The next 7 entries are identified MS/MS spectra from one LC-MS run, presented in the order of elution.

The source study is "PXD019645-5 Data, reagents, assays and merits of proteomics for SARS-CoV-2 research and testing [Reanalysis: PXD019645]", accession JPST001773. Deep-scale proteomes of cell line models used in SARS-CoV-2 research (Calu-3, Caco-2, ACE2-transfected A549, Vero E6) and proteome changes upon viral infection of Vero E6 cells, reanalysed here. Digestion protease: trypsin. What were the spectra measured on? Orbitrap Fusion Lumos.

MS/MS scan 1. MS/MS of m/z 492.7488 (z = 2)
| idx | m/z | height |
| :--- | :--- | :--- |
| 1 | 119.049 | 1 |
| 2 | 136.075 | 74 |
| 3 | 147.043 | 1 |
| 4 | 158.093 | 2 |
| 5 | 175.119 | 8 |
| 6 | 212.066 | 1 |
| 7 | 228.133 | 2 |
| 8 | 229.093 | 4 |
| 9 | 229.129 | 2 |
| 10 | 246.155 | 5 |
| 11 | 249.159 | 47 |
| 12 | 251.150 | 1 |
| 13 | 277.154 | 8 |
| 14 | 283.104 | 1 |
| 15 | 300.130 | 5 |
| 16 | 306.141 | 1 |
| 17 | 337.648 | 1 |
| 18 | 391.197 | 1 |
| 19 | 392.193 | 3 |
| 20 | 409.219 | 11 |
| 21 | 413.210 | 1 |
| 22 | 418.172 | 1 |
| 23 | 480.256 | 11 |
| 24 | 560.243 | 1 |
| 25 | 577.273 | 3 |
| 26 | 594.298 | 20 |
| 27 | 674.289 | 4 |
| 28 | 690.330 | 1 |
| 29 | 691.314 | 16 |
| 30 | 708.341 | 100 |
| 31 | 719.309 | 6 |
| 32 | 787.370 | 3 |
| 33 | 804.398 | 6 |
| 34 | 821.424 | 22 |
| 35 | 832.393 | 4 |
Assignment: YLNNAYAR (prob. 0.99)
Bonds covered: 7 of 7
Fragment assignments:
- 136.075: imm(Y)
- 158.093: y1-NH3+
- 175.119: y1+
- 228.133: int. LN
- 229.093: int. NN
- 229.129: y2-NH3+
- 246.155: y2+
- 249.159: a2+
- 277.154: b2+
- 300.130: int. NNA
- 391.197: b3+
- 392.193: y3-NH3+
- 409.219: y3+
- 413.210: int. LNNA
- 480.256: y4+
- 577.273: y5-NH3+
- 594.298: y5+
- 691.314: y6-NH3+
- 708.341: y6+
- 804.398: y7-NH3+
- 821.424: y7+

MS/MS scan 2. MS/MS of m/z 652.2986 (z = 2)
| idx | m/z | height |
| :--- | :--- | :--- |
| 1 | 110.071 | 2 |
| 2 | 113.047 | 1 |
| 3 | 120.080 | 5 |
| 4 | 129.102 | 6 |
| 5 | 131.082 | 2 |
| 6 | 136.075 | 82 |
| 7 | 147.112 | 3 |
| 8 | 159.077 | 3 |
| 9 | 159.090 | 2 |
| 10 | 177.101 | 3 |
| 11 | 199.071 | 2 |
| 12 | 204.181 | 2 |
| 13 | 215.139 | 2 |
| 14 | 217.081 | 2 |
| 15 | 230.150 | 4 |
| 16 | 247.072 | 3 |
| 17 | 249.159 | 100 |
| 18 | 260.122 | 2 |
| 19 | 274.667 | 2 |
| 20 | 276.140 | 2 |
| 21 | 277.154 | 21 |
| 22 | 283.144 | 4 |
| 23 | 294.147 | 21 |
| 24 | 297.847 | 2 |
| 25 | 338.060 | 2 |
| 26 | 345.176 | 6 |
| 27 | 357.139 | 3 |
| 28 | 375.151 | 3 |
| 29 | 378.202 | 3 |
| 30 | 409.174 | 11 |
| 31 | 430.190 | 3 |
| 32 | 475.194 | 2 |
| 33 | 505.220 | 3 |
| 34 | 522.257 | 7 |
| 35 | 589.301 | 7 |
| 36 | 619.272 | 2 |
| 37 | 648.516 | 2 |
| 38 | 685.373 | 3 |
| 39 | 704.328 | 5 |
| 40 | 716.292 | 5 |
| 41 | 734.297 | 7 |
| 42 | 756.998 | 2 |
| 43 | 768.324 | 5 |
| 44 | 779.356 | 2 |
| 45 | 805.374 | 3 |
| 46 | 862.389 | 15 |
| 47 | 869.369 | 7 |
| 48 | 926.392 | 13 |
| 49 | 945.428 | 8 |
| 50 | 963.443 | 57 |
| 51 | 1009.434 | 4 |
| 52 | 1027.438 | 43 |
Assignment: YITGTDMLDM[Oxidation]K (prob. 0.99)
Bonds covered: 8 of 10
Fragment assignments:
- 129.102: y1-H2O+
- 131.082: int. TG-CO
- 136.075: imm(Y)
- 147.112: y1+
- 159.077: int. TG
- 199.071: int. TD-H2O
- 215.139: int. IT
- 217.081: int. TD
- 230.150: y2-CH4SO+
- 247.072: int. DM
- 249.159: a2+
- 260.122: int. TGT
- 277.154: b2+
- 294.147: y2+
- 345.176: y3-CH4SO+
- 375.151: int. TGTD
- 378.202: b3+
- 409.174: y3+
- 505.220: y9-H2O++
- 522.257: y4+
- 589.301: y5-CH4SO+
- 704.328: y6-CH4SO+
- 768.324: y6+
- 805.374: y7-CH4SO+
- 862.389: y8-CH4SO+
- 869.369: y7+
- 926.392: y8+
- 963.443: y9-CH4SO+
- 1009.434: y9-H2O+
- 1027.438: y9+

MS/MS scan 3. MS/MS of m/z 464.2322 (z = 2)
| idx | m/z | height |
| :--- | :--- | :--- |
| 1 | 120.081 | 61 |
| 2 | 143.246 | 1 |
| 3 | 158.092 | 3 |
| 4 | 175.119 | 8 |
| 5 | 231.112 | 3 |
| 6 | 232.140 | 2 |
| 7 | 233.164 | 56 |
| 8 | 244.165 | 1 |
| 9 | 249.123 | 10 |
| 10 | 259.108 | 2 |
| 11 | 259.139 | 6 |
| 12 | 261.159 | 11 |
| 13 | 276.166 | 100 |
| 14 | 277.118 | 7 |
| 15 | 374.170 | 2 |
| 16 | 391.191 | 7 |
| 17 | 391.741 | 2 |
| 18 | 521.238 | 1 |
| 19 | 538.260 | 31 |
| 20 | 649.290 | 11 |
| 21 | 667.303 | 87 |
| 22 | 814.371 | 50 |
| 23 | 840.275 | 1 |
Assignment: LFEFDTR (prob. 0.99)
Bonds covered: 6 of 6
Fragment assignments:
- 120.081: imm(F)
- 158.092: y1-NH3+
- 175.119: y1+
- 233.164: a2+
- 249.123: int. FE-CO
- 259.108: int. FE-H2O
- 259.139: y2-NH3+
- 261.159: b2+
- 276.166: y2+
- 277.118: int. FE
- 374.170: y3-NH3+
- 391.191: y3+
- 521.238: y4-NH3+
- 538.260: y4+
- 649.290: y5-H2O+
- 667.303: y5+
- 814.371: y6+

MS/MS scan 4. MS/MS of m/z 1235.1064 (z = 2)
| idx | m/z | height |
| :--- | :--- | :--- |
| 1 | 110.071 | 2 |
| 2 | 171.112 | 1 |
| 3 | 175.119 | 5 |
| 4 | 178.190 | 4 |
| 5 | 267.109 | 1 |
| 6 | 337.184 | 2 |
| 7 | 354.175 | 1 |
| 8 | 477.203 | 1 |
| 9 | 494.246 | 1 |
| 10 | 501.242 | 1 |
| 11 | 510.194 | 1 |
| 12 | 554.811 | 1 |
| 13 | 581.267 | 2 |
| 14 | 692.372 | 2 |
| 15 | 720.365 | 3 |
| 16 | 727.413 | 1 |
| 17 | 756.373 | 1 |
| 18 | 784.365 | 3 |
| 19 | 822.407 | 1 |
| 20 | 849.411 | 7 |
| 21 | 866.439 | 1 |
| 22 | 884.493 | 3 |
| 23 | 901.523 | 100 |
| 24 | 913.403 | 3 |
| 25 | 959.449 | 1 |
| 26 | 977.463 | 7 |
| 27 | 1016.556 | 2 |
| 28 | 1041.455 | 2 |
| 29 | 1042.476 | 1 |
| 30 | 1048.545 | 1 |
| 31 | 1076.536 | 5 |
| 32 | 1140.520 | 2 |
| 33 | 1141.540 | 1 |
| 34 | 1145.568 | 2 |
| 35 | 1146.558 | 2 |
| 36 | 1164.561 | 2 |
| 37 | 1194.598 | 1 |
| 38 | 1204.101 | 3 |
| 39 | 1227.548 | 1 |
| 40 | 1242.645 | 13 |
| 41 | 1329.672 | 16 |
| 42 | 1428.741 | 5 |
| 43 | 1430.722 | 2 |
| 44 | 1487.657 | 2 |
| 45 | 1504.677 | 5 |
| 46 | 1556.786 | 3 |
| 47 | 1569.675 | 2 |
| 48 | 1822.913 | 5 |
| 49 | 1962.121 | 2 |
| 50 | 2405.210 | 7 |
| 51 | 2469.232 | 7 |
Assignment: GLTM[Oxidation]LDHEQVSPEDPGAQFLIR (prob. 0.90)
Bonds covered: 10 of 21
Fragment assignments:
- 110.071: imm(H)
- 171.112: b2+
- 175.119: y1+
- 267.109: int. HE
- 354.175: int. PGAQ
- 477.203: int. TM[Oxidation]LD
- 501.242: int. PGAQF
- 510.194: int. DHEQ
- 720.365: b7-CH4SO+
- 756.373: a7+
- 784.365: b7+
- 849.411: b8-CH4SO+
- 884.493: y8-NH3+
- 901.523: y8+
- 913.403: b8+
- 977.463: b9-CH4SO+
- 1016.556: y9+
- 1041.455: b9+
- 1076.536: b10-CH4SO+
- 1140.520: b10+
- 1141.540: y20-NH3++
- 1227.548: b11+
- 1242.645: y11+
- 1329.672: y12+
- 1428.741: y13+
- 1504.677: b14-CH4SO+
- 1556.786: y14+
- 1822.913: y16+

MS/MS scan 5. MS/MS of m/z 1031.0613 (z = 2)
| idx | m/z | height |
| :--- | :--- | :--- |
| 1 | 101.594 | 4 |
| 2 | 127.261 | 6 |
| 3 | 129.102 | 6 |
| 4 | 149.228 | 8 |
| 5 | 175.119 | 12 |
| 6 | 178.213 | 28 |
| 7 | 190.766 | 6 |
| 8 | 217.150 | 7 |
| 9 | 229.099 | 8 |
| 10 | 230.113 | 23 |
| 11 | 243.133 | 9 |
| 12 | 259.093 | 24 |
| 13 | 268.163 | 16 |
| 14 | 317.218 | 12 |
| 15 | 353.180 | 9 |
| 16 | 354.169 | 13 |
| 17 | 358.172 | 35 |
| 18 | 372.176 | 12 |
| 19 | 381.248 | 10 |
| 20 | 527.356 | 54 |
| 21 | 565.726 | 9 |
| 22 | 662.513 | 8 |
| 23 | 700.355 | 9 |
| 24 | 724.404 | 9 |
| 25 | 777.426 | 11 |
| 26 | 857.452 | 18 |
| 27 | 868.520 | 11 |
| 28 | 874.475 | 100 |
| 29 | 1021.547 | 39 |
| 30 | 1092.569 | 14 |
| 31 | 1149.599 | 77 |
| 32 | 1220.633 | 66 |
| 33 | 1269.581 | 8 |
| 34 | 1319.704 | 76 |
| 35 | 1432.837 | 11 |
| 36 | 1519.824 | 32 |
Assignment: TQQLASIVAGAFPPSALYAR (prob. 0.99)
Bonds covered: 11 of 19
Fragment assignments:
- 175.119: y1+
- 230.113: b2+
- 353.180: int. PPSA
- 358.172: b3+
- 724.404: b7-H2O+
- 777.426: y7+
- 857.452: y8-NH3+
- 874.475: y8+
- 1021.547: y9+
- 1092.569: y10+
- 1149.599: y11+
- 1220.633: y12+
- 1319.704: y13+
- 1519.824: y15+

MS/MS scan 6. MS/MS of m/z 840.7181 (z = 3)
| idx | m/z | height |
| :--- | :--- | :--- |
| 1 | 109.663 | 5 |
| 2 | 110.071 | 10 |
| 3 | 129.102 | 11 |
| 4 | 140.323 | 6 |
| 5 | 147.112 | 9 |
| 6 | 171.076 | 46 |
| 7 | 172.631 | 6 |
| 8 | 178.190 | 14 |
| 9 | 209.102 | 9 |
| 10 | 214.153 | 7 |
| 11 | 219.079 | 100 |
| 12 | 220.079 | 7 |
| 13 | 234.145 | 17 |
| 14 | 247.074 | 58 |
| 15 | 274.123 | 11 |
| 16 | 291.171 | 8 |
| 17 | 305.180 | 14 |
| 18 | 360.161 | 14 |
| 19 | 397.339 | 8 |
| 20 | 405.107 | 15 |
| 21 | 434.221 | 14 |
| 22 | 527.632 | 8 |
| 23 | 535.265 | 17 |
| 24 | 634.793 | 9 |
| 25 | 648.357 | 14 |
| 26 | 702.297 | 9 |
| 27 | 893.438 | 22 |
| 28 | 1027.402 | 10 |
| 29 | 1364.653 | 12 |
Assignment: DMLC[Carbamidomethyl]EDLAHATEQLNMLTEASK (prob. 0.90)
Bonds covered: 10 of 21
Fragment assignments:
- 110.071: imm(H)
- 129.102: y1-H2O+
- 147.112: y1+
- 209.102: y4-NH3++
- 219.079: a2+
- 234.145: y2+
- 247.074: b2+
- 274.123: int. LC[Carbamidomethyl]
- 305.180: y3+
- 360.161: b3+
- 405.107: int. C[Carbamidomethyl]ED
- 434.221: y4+
- 535.265: y5+
- 648.357: y6+
- 893.438: y8+
- 1364.653: y12+

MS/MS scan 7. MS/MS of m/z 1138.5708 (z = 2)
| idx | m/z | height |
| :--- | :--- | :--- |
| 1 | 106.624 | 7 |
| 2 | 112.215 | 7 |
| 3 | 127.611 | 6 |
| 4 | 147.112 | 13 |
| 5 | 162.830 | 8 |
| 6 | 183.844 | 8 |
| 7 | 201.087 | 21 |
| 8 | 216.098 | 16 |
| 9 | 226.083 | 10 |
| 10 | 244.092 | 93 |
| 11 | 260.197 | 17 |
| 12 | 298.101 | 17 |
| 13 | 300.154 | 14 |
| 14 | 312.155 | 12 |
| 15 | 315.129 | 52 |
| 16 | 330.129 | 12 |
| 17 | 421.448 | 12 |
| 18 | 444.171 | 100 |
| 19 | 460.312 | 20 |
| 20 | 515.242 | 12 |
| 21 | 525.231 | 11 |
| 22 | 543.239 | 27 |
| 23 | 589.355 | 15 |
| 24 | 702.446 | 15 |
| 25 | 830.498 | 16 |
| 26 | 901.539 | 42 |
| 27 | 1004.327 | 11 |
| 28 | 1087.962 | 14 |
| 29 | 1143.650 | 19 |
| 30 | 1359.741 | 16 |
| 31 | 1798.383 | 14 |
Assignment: NEAEVINM[Oxidation]SEELAQLESILK (prob. 0.99)
Bonds covered: 13 of 19
Fragment assignments:
- 147.112: y1+
- 201.087: int. EA
- 216.098: a2+
- 226.083: b2-H2O+
- 244.092: b2+
- 260.197: y2+
- 298.101: b3-NH3+
- 300.154: int. AEV
- 315.129: b3+
- 330.129: int. EAE
- 444.171: b4+
- 460.312: y4+
- 515.242: a5+
- 525.231: b5-H2O+
- 543.239: b5+
- 589.355: y5+
- 702.446: y6+
- 830.498: y7+
- 901.539: y8+
- 1143.650: y10+
- 1359.741: y12+